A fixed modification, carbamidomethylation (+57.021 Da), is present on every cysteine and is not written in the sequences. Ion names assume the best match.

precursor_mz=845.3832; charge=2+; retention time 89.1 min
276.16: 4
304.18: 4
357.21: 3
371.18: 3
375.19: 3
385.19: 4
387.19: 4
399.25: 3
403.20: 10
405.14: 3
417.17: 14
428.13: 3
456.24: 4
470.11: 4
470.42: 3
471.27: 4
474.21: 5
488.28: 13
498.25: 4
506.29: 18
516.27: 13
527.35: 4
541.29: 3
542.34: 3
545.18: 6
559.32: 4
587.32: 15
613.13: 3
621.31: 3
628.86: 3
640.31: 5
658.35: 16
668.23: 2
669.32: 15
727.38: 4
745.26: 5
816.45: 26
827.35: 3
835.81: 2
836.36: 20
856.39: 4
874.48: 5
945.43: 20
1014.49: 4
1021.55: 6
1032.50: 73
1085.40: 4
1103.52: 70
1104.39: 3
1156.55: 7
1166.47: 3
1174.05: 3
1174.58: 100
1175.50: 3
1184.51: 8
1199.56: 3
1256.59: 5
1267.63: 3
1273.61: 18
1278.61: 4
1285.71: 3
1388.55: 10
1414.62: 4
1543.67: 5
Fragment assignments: y2+ 276.16 | y3-H2O+ 387.19 | b4-H2O+ 399.25 | y3+ 405.14 | b4+ 417.17 | a5+ or y4-H2O+ 488.28 | b5-H2O+ 498.25 | y4+ 506.29 | b5+ 516.27 | a6+ 559.32 | b6+ 587.32 | b7-H2O+ 640.31 | b7+ 658.35 | y5+ 669.32 | b8-H2O+ 727.38 | b8+ 745.26 | y6+ 816.45 | p-H2O++ 836.36 | b9-H2O+ 856.39 | b9+ 874.48 | y7+ 945.43 | y8-H2O+ 1014.49 | b10+ 1021.55 | y8+ 1032.50 | y9+ 1103.52 | y9+ M+1 1104.39 | b11-H2O+ 1166.47 | y10+ 1174.58 | y10+ M+1 1175.50 | b11+ 1184.51 | y11-NH3+ 1256.59 | b12-H2O+ 1267.63 | y11+ 1273.61 | b12+ 1285.71 | y12+ 1388.55 | b13+ 1414.62 | b14+ 1543.67
Likeliest peptide: IGMDVAASEFYTEEK
P(correct): 99%
Mods: none | Calculated mass: 1688.7604 Da | Precursor error: -5.0 ppm | Matched intensity: 84% | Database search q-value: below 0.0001 | Taxon: Prymnesium parvum | Precursor neutral mass: 1688.752 Da

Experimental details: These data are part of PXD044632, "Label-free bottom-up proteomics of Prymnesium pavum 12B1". The sample derives from Prymnesium parvum. Sample conditions: strain: 12B1; material: lyophilized cell pellet; extract: tryptic peptides (urea/SDS lysate). enzyme=trypsin. MS/MS on Orbitrap Fusion, fragmentation by CID. MS2 resolution: low (0.5 m/z tolerance).